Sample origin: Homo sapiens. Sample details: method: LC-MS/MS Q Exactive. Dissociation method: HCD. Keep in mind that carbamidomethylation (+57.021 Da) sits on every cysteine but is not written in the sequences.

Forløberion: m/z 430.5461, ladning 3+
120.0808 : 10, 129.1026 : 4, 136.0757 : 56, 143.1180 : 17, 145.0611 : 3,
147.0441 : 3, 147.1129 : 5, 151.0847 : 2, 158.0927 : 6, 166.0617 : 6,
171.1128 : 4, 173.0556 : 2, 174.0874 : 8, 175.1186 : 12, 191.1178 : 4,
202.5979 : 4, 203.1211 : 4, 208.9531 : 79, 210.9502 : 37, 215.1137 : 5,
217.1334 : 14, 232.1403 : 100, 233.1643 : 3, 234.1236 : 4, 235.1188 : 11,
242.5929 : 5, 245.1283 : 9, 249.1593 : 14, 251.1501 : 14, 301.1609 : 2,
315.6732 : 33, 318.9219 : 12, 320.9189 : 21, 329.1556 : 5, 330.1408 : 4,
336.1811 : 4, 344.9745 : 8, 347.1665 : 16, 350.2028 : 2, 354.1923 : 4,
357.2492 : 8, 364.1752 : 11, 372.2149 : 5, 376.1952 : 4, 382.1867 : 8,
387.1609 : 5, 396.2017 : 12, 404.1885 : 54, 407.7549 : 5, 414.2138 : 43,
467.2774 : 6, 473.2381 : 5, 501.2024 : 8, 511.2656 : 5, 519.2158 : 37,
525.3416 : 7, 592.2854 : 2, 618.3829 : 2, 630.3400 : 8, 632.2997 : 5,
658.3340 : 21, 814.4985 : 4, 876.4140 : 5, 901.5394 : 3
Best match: YIHPFIDGN[+0.9840]GR [firm, 99%]
Modifications: deamidation on N9 | Elemental formula: C59H84N16O17 | Theoretical neutral mass: 1288.6200 Da | Precursor mass error: -2.8 ppm | Explained intensity: 62% | Bond coverage: 9 of 10 | Protein: Protein adenylyltransferase FICD (FICD, Q9BVA6) | Location: 361-371 | Taxon: Homo sapiens | Observed mass: 1288.616 Da | Stretches of unproven order: I2-H3
Peak assignments: 232.14 is y2 | 136.08 is Y immonium | 404.19 is y4 | 414.21 is b3 | 519.22 is y5 | 658.33 is b5 | 347.17 is y3 | 249.16 is a2 | 251.15 is int(IH) | 217.13 is int(PF-28) | 175.12 is y1 | 396.20 is b3-18 | 235.12 is int(HP) | 120.08 is F immonium | 245.13 is int(PF) | 174.09 is y3^2 | 501.20 is y5-18 | 382.19 is int(HPF) | 630.34 is a5 | 158.09 is y1-17 | 511.27 is b4 | 215.11 is y2-17 | 876.41 is y8 | 387.16 is y4-17 | 473.24 is int(PFID) | 632.30 is y6 | 329.16 is y3-18 | 202.60 is y4^2 | 330.14 is y3-17 | 376.20 is y10^3 | 145.06 is int(DG-28) | 173.06 is int(DG)